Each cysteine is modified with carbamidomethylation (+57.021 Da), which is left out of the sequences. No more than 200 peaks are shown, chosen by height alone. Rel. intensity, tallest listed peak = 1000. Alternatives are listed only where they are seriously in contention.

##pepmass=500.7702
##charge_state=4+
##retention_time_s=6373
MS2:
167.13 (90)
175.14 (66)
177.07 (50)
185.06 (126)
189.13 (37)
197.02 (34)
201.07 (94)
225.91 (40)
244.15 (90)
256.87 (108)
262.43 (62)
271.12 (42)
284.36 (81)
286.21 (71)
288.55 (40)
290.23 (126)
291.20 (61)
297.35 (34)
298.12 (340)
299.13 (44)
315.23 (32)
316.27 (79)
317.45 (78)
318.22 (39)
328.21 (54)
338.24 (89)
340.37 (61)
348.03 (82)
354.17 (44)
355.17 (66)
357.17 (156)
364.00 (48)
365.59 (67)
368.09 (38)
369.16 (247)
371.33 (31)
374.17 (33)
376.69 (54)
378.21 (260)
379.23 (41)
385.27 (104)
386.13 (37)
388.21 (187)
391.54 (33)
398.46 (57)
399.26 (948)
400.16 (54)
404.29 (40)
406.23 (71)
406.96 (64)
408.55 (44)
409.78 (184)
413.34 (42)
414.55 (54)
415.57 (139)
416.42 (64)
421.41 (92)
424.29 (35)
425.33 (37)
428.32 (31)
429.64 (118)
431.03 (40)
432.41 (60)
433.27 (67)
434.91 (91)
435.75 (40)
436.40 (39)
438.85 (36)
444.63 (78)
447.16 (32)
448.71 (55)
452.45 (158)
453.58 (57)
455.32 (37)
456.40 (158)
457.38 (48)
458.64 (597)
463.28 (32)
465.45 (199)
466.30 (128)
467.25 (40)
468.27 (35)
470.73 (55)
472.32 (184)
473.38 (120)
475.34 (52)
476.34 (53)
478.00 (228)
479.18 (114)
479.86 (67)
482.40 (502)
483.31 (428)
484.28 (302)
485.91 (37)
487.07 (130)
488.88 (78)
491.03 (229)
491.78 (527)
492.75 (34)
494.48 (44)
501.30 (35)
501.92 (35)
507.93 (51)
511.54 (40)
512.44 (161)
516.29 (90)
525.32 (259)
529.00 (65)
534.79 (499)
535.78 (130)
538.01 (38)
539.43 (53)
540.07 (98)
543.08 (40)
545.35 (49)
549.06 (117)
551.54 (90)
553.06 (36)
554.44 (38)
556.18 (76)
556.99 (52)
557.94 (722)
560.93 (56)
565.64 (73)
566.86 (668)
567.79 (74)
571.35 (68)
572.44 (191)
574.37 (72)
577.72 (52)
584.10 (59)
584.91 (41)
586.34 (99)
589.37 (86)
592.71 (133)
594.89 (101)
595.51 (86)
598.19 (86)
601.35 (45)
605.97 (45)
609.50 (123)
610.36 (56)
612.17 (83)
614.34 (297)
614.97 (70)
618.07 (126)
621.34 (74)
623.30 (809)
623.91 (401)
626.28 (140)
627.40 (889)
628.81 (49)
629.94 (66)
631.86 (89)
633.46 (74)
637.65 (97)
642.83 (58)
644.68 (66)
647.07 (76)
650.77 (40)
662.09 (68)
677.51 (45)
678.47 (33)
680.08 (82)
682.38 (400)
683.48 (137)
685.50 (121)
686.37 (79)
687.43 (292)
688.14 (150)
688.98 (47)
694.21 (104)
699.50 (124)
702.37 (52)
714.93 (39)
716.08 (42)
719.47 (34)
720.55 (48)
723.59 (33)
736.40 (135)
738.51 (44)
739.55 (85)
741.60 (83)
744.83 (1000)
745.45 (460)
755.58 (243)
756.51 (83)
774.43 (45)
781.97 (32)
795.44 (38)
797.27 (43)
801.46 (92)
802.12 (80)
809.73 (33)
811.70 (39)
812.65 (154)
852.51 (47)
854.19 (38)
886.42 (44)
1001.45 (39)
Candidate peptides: {"LHLGHAWDTTLQDIITR[Label:13C(6)15N(4)]": "99%"}
Molecular formula: C83[13C]6H140N22[15N]4O26 | Theoretical neutral mass: 1999.0515 Da | Mass error: +0.1 ppm | Explained intensity: 31% | Backbone bonds with an ion: 9 of 16 | Source protein: Valine--tRNA ligase (valS, A6QHJ8) | Species: Staphylococcus aureus
Fragment annotation: 167.13 -> y1-H2O, 185.06 -> y1, 286.21 -> y2, 399.26 -> y3, 400.16 -> y3 iso1, 421.41 -> b4, 458.64 -> b12^3, 512.44 -> y4, 516.29 -> b9^2, 534.79 -> b14^3, 557.94 -> b10-H2O^2, 566.86 -> b10^2, 623.30 -> b11^2, 627.40 -> y5, 687.43 -> b12^2, 744.83 -> b13^2, 755.58 -> y6, 756.51 -> y6 iso1, 801.46 -> b14^2

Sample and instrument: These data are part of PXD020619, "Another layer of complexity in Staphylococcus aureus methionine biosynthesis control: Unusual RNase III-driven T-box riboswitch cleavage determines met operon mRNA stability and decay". The sample comes from Staphylococcus aureus subsp. aureus str. Newman. Digested with trypsin. Tandem mass spectra were obtained by CID. Fragment masses are of low resolution, good to about 0.5 m/z.